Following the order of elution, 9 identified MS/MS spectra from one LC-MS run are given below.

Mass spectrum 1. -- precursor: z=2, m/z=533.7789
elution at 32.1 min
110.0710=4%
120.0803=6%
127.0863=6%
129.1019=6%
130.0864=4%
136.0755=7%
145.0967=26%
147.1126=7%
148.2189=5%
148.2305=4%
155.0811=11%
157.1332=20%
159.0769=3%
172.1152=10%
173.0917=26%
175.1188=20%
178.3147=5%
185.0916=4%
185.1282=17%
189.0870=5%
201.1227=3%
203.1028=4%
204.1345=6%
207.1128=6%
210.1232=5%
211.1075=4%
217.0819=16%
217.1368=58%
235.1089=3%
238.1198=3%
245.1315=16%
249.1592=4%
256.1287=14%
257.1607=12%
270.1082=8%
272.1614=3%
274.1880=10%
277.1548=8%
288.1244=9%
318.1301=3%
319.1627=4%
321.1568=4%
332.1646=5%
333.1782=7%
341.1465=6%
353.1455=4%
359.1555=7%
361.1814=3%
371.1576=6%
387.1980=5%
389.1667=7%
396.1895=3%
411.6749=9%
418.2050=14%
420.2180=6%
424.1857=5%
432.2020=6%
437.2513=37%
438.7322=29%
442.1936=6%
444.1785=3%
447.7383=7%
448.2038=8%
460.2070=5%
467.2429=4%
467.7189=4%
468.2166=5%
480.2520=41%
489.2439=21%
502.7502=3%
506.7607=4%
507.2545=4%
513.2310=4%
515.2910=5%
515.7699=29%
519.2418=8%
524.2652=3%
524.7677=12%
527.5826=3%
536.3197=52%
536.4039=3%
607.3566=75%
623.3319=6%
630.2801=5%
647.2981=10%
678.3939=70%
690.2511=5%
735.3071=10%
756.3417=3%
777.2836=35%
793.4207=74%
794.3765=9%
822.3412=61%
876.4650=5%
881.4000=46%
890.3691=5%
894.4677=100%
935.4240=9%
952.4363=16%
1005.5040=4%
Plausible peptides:
#1 ATTDAAVYVR [99%]
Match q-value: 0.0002
Observed mass: 1065.543 Da
Peak annotations: 136.0755 imm. Y; 145.0967 a2; 155.0811 b2-H2O; 173.0917 b2; 175.1188 y1; 185.0916 int. TT-H2O; 189.0870 int. TD-CO; 203.1028 int. TT; 217.0819 int. TD; 256.1287 b3-H2O; 257.1607 y2-NH3; 274.1880 y2; 318.1301 int. TTD; 359.1555 int. TDAA; 371.1576 b4-H2O; 389.1667 b4; 437.2513 y3; 438.7322 y8-H2O^2; 442.1936 b5-H2O; 447.7383 y8^2; 460.2070 b5; 513.2310 b6-H2O; 536.3197 y4; 607.3566 y5; 678.3939 y6; 793.4207 y7; 876.4650 y8-H2O; 894.4677 y8

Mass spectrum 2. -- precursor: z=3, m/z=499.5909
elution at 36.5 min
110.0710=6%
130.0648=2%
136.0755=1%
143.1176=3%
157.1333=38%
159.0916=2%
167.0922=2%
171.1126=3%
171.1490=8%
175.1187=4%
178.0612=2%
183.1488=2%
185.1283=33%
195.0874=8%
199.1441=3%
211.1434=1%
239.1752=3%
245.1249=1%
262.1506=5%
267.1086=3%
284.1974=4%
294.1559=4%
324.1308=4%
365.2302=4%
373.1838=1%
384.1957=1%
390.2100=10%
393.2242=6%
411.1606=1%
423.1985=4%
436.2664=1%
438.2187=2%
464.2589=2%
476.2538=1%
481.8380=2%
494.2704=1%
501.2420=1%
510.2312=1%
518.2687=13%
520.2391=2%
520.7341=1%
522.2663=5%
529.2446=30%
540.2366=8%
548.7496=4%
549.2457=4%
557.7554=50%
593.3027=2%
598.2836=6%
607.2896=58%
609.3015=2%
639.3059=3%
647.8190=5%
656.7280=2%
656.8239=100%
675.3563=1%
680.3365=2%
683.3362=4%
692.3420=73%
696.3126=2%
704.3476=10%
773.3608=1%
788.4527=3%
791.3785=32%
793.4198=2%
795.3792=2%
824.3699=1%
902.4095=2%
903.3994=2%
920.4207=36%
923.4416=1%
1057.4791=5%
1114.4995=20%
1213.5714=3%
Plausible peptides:
#1 LAVVGHESWQQSR [99%]
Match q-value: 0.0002
Observed mass: 1495.751 Da
Peak annotations: 110.0710 imm. H; 143.1176 int. AV-CO; 157.1333 a2; 159.0916 imm. W; 167.0922 int. GH-CO; 171.1126 int. AV; 171.1490 int. VV-CO; 175.1187 y1; 185.1283 b2; 195.0874 int. GH; 199.1441 int. VV; 245.1249 y2-NH3; 262.1506 y2; 267.1086 int. HE; 284.1974 b3; 294.1559 int. VGH; 324.1308 int. GHE; 373.1838 y3-NH3; 390.2100 y3; 393.2242 int. VVGH; 411.1606 int. GHES; 423.1985 int. VGHE; 438.2187 y11^3; 501.2420 y4-NH3; 518.2687 y4; 520.2391 y8-H2O^2; 520.7341 y8-NH3^2; 529.2446 y8^2; 548.7496 y9-H2O^2; 549.2457 y9-NH3^2; 557.7554 y9^2; 598.2836 y10-H2O^2; 607.2896 y10^2; 609.3015 b11-H2O^2; 647.8190 y11-H2O^2; 656.8239 y11^2; 683.3362 y12-H2O^2; 692.3420 y12^2; 704.3476 y5; 791.3785 y6; 793.4198 b8; 902.4095 y7-H2O; 903.3994 y7-NH3; 920.4207 y7; 1057.4791 y8; 1114.4995 y9; 1213.5714 y10

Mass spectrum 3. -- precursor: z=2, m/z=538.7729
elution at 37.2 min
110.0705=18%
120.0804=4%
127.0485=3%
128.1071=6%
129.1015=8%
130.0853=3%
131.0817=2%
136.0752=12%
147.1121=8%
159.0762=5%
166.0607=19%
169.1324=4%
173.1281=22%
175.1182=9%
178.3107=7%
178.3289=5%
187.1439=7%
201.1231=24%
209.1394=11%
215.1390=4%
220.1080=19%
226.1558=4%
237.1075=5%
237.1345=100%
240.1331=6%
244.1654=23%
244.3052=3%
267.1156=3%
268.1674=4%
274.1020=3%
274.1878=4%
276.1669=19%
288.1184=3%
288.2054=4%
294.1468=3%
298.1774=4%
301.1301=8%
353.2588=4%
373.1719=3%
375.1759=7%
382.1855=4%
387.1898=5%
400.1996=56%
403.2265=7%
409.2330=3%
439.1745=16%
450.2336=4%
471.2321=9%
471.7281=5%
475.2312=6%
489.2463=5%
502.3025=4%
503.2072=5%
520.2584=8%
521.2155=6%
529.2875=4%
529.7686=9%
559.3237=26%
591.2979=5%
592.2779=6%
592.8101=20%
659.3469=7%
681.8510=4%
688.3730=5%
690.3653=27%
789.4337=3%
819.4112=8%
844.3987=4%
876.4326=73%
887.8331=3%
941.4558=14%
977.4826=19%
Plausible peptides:
#1 VTGEMGVEVR [99%]
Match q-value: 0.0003
Observed mass: 1075.531 Da
Peak annotations: 173.1281 a2; 175.1182 y1; 201.1231 b2; 240.1331 b3-H2O; 274.1878 y2; 288.1184 int. TGE; 387.1898 b4; 403.2265 y3; 489.2463 y9^2; 502.3025 y4; 529.7686 precursor-H2O^2; 559.3237 y5; 690.3653 y6; 819.4112 y7; 876.4326 y8; 977.4826 y9

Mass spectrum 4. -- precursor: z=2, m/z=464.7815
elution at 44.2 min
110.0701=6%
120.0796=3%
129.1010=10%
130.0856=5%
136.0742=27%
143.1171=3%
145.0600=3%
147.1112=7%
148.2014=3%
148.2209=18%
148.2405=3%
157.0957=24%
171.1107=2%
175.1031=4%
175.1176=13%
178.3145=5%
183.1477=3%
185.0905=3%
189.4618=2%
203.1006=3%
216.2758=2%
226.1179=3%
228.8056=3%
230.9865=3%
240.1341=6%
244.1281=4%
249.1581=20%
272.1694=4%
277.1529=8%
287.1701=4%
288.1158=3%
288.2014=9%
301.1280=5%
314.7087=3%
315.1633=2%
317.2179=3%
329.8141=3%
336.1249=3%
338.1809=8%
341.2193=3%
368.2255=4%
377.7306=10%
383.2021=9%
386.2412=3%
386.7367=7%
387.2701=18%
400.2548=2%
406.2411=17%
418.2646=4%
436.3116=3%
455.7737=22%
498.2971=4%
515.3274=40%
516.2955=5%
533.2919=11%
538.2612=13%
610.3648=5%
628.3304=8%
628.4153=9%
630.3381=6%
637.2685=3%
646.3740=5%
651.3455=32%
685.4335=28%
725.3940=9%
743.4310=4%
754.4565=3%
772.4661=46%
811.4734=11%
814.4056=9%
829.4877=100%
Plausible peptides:
#1 VGSGLQVLR [99%]
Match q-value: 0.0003
Observed mass: 927.548 Da
Peak annotations: 129.1010 a2; 143.1171 int. GL-CO; 145.0600 int. GS; 157.0957 b2; 171.1107 int. GL; 175.1176 y1; 226.1179 b3-H2O; 244.1281 b3; 288.2014 y2; 314.7087 y5^2; 315.1633 int. GSGL; 341.2193 int. LQV; 377.7306 y7-H2O^2; 386.7367 y7^2; 387.2701 y3; 406.2411 y8-H2O^2; 455.7737 precursor-H2O^2; 498.2971 y4-NH3; 515.3274 y4; 628.4153 y5; 685.4335 y6; 772.4661 y7; 811.4734 y8-H2O; 829.4877 y8

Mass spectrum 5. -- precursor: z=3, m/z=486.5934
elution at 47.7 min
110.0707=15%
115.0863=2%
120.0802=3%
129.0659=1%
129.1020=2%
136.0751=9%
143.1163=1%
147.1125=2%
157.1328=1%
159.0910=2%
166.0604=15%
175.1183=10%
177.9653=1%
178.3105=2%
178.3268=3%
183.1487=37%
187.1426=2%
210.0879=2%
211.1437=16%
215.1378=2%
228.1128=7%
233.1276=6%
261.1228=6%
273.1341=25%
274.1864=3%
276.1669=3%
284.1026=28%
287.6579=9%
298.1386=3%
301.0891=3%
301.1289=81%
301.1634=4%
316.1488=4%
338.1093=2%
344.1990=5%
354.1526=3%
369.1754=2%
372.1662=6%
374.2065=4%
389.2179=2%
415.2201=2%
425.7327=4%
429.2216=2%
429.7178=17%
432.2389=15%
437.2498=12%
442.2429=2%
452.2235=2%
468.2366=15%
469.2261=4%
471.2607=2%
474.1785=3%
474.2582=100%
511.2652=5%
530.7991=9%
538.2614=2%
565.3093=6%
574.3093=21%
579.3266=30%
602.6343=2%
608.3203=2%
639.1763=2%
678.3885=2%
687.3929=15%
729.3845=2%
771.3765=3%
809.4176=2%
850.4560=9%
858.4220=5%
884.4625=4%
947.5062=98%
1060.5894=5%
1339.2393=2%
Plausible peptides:
#1 YHPLPYLHYVR [99%]
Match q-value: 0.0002
Observed mass: 1456.758 Da
Peak annotations: 110.0707 imm. H; 136.0751 imm. Y; 175.1183 y1; 183.1487 int. PL-CO; 211.1437 int. PL; 233.1276 int. PY-CO; 261.1228 int. PY; 273.1341 a2; 274.1864 y2; 287.6579 y4^2; 301.1289 b2; 344.1990 y5^2; 374.2065 int. LPY; 425.7327 y6^2; 432.2389 y10^3; 437.2498 y3; 471.2607 int. PLPY; 474.2582 y7^2; 511.2652 b4; 530.7991 y8^2; 574.3093 y4; 579.3266 y9^2; 608.3203 b5; 687.3929 y5; 729.3845 precursor^2; 771.3765 b6; 850.4560 y6; 884.4625 b7; 947.5062 y7; 1060.5894 y8

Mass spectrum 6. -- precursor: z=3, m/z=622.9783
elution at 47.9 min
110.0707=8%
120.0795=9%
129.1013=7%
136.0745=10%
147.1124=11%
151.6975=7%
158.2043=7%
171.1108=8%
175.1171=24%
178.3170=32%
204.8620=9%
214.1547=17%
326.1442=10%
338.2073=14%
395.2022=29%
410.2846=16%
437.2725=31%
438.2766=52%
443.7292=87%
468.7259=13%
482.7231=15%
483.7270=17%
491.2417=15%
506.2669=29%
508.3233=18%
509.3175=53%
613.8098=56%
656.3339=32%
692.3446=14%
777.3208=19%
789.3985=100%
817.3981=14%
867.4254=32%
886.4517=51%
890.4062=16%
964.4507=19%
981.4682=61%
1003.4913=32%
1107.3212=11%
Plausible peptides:
#1 TPSRVDPNNPPWPAYR [90%]
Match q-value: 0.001
Observed mass: 1865.913 Da
Peak annotations: 136.0745 imm. Y; 171.1108 a2; 175.1171 y1; 326.1442 int. PNN; 395.2022 y6^2; 443.7292 y7^2; 482.7231 b9-NH3^2; 491.2417 b9^2; 506.2669 y4; 656.3339 b6; 692.3446 y5; 789.3985 y6; 867.4254 b8; 886.4517 y7; 964.4507 b9-NH3; 981.4682 b9

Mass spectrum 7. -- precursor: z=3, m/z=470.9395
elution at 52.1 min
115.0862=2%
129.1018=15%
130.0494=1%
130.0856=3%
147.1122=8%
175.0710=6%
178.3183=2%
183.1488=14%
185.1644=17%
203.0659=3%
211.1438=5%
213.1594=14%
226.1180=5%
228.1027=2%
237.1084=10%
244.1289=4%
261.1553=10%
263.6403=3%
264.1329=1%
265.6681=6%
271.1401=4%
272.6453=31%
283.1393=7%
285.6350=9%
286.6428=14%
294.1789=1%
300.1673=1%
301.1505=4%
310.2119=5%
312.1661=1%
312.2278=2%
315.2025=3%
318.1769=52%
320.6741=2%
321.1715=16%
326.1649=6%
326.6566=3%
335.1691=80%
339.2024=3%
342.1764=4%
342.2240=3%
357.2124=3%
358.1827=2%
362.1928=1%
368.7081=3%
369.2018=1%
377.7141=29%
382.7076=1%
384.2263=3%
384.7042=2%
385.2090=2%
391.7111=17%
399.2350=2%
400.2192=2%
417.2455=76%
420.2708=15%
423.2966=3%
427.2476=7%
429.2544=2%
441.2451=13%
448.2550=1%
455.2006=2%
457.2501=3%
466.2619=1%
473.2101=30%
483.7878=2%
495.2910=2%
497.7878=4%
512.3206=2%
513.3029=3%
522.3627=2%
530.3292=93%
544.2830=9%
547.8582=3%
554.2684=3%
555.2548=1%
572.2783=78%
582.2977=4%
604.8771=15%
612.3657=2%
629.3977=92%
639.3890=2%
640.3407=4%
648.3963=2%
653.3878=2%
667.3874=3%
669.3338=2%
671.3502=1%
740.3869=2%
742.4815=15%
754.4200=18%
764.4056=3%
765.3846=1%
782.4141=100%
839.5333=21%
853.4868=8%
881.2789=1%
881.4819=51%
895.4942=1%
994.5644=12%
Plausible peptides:
#1 DSNRVPIVLVGNK [99%]
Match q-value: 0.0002
Observed mass: 1409.797 Da
Peak annotations: 129.1018 y1-H2O; 130.0856 y1-NH3; 147.1122 y1; 175.0710 a2; 183.1488 int. PI-CO; 185.1644 int. IV-CO; 203.0659 b2; 211.1438 int. PI; 213.1594 int. IV; 228.1027 b4-H2O^2; 237.1084 b4^2; 244.1289 y2-NH3; 261.1553 y2; 265.6681 y5^2; 271.1401 int. VGN; 286.6428 b5^2; 300.1673 y3-H2O; 301.1505 y3-NH3; 310.2119 int. VPI; 312.2278 int. VLV; 315.2025 y6^2; 318.1769 y3; 326.1649 b6-H2O^2; 326.6566 b6-NH3^2; 335.1691 b6^2; 358.1827 int. SNR; 382.7076 b7-H2O^2; 384.2263 int. LVGN; 391.7111 b7^2; 399.2350 y4-H2O; 400.2192 y4-NH3; 417.2455 y4; 420.2708 y8^2; 423.2966 int. PIVL; 441.2451 b8^2; 455.2006 b4-H2O; 457.2501 int. SNRV; 473.2101 b4; 497.7878 b9^2; 513.3029 y5-NH3; 522.3627 int. PIVLV; 530.3292 y5; 544.2830 a5; 547.8582 y10^2; 554.2684 b5-H2O; 555.2548 b5-NH3; 572.2783 b5; 604.8771 y11^2; 612.3657 y6-NH3; 629.3977 y6; 639.3890 y12-H2O^2; 648.3963 y12^2; 669.3338 b6; 742.4815 y7; 754.4200 a7; 764.4056 b7-H2O; 765.3846 b7-NH3; 782.4141 b7; 839.5333 y8; 853.4868 a8; 881.4819 b8; 994.5644 b9

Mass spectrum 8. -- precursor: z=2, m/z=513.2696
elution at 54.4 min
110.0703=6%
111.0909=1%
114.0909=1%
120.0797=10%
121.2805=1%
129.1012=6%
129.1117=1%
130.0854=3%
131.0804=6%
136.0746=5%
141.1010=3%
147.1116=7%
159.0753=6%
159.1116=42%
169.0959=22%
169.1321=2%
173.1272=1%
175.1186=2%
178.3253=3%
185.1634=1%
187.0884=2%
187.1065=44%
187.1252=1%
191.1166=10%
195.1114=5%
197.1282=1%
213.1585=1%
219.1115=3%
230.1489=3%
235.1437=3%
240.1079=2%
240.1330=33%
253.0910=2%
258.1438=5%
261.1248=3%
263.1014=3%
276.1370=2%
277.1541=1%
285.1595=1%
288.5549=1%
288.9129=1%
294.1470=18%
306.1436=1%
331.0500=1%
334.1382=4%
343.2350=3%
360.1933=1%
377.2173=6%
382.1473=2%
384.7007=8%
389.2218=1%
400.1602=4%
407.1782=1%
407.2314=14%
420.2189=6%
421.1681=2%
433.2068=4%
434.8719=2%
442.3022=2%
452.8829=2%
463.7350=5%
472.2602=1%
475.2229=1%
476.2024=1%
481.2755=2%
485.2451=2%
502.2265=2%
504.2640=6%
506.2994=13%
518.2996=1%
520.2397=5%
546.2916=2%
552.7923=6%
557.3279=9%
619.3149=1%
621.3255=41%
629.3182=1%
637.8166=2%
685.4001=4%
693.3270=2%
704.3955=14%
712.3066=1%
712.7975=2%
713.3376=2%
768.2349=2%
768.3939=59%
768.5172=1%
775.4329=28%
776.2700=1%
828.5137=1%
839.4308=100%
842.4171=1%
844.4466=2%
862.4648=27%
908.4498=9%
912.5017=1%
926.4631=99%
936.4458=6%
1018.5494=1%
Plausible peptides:
#1 VSAFDVIM(ox)K [99%]
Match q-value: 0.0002
Observed mass: 1024.525 Da
Peak annotations: 120.0797 imm. F; 129.1012 y1-H2O; 130.0854 y1-NH3; 131.0804 int. SA-CO; 147.1116 y1; 159.0753 int. SA; 159.1116 a2; 169.0959 b2-H2O; 185.1634 int. VI-CO; 187.1065 b2; 191.1166 int. AF-CO; 213.1585 int. VI; 219.1115 int. AF; 230.1489 a3; 240.1330 b3-H2O; 258.1438 b3; 261.1248 int. IM(ox); 263.1014 int. FD; 276.1370 y2-H2O; 294.1470 y2; 306.1436 int. SAF; 334.1382 int. AFD; 343.2350 y3-CH4SO; 360.1933 int. VIM(ox); 384.7007 y6^2; 389.2218 y3-H2O; 407.2314 y3; 420.2189 y7^2; 421.1681 int. SAFD; 433.2068 int. AFDV; 442.3022 y4-CH4SO; 463.7350 y8^2; 475.2229 int. DVIM(ox); 502.2265 b5-H2O; 504.2640 precursor-H2O^2; 506.2994 y4; 520.2397 b5; 557.3279 y5-CH4SO; 621.3255 y5; 704.3955 y6-CH4SO; 768.3939 y6; 775.4329 y7-CH4SO; 839.4308 y7; 862.4648 y8-CH4SO; 908.4498 y8-H2O; 926.4631 y8

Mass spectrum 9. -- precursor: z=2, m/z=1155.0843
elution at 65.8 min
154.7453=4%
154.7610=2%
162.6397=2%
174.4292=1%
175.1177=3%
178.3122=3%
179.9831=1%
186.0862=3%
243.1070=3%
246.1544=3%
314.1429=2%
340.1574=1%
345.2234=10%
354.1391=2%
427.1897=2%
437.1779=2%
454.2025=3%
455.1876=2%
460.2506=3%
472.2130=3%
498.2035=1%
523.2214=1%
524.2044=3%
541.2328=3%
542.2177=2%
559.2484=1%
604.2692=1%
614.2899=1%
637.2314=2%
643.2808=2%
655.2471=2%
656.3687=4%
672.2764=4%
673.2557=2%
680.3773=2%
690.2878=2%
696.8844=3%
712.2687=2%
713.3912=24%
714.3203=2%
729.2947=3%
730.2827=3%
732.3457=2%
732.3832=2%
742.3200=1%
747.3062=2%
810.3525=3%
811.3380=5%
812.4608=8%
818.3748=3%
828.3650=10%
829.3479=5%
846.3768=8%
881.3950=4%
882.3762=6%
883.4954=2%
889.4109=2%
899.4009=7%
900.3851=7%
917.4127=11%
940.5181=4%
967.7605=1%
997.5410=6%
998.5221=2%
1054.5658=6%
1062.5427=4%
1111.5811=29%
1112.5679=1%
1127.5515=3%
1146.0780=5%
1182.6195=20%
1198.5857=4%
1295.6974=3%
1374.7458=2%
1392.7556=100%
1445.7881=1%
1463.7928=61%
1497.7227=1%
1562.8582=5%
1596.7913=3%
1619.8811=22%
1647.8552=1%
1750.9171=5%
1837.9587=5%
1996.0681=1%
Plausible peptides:
#1 NAGAGTSMGVAPLAGGGGAVGPVDVAR [99%]
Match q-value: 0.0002
Observed mass: 2308.154 Da
Peak annotations: 175.1177 y1; 186.0862 b2; 243.1070 b3; 246.1544 y2; 314.1429 b4; 345.2234 y3; 354.1391 b5-NH3; 454.2025 b6-H2O; 455.1876 b6-NH3; 460.2506 y4; 472.2130 b6; 541.2328 b7-H2O; 542.2177 b7-NH3; 559.2484 b7; 656.3687 y6; 672.2764 b8-H2O; 673.2557 b8-NH3; 690.2878 b8; 696.8844 y16^2; 713.3912 y7; 729.2947 b9-H2O; 730.2827 b9-NH3; 747.3062 b9; 812.4608 y8; 818.3748 a10; 828.3650 b10-H2O; 829.3479 b10-NH3; 846.3768 b10; 883.4954 y9; 889.4109 a11; 899.4009 b11-H2O; 900.3851 b11-NH3; 917.4127 b11; 940.5181 y10; 997.5410 y11; 998.5221 y23^2; 1054.5658 y12; 1062.5427 y25^2; 1111.5811 y13; 1127.5515 b13; 1146.0780 precursor-H2O^2; 1182.6195 y14; 1198.5857 b14; 1295.6974 y15; 1374.7458 y16-H2O; 1392.7556 y16; 1445.7881 y17-H2O; 1463.7928 y17; 1497.7227 b19; 1562.8582 y18; 1596.7913 b20; 1619.8811 y19; 1750.9171 y20; 1837.9587 y21

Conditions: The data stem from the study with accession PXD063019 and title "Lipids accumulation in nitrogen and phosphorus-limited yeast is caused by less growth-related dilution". Species listed for the study: Yarrowia lipolytica and Rhodotorula toruloides. Sample conditions: strain: IFO0880; material: cells; method: label-free data-dependent acquisition, Orbitrap Fusion Lumos. Digestion protease: trypsin. The method of fragmentation was HCD.